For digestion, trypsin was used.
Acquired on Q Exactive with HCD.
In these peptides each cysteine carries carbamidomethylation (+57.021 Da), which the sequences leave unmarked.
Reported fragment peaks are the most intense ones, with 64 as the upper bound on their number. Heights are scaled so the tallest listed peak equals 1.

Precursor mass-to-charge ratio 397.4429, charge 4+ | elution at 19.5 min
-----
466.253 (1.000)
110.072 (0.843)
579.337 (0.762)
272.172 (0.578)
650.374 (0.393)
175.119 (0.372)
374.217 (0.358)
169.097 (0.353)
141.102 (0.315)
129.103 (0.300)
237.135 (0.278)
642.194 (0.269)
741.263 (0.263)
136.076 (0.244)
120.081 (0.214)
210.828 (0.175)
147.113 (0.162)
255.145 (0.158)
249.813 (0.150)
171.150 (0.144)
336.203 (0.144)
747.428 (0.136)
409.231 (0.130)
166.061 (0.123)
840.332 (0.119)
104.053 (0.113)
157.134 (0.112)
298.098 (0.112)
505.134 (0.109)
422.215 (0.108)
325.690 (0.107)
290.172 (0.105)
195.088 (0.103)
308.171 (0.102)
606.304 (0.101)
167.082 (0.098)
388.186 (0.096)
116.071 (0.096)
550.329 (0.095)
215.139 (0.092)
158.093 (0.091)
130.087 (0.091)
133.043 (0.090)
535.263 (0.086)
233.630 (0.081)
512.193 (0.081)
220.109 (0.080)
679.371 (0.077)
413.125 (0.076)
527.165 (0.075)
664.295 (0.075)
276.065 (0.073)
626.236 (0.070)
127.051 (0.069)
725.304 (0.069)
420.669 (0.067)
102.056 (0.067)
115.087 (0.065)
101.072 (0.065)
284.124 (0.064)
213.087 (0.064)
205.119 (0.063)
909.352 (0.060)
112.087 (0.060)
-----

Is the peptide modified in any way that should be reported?
No, none.

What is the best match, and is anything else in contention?
VVHCDGGDPALGHPR
Certainty: 98%
Other candidates: none found

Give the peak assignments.
110.07,immonium H
112.09,immonium R-NH3
133.04,immonium C(cam)
141.10,int(PA-CO)
158.09,y1-NH3
169.10,int(PA)
171.15,a2
175.12,y1
195.09,int(GH)
205.12,y3^2
213.09,int(DP)
233.63,y4^2
237.14,int(VH)
249.81,y7^3
255.15,y2-NH3
272.17,y2
276.07,int(CD)
284.12,int(DPA)
290.17,y5^2
298.10,int(HC)
308.17,int(LGH)
325.69,y6^2
336.20,b3
374.22,y7^2
409.23,y3
413.13,int(HCD)
420.67,b8^2
466.25,y4
512.19,int(VHCD)
579.34,y5
650.37,y6
725.30,b7
747.43,y7
840.33,b8

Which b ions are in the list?
b3, b7 and b8.

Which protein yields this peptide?
Zinc finger CHCC-type domain-containing protein (BOX15_Mlig015598g1, A0A267GKV6), residues 95 to 109.

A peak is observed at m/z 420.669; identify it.
At m/z 420.669: b8^2, corresponding to the first 8 residues (VVHCDGGD), charge 2+.

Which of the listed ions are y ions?
y1, y2, y3, y4, y5, y6 and y7.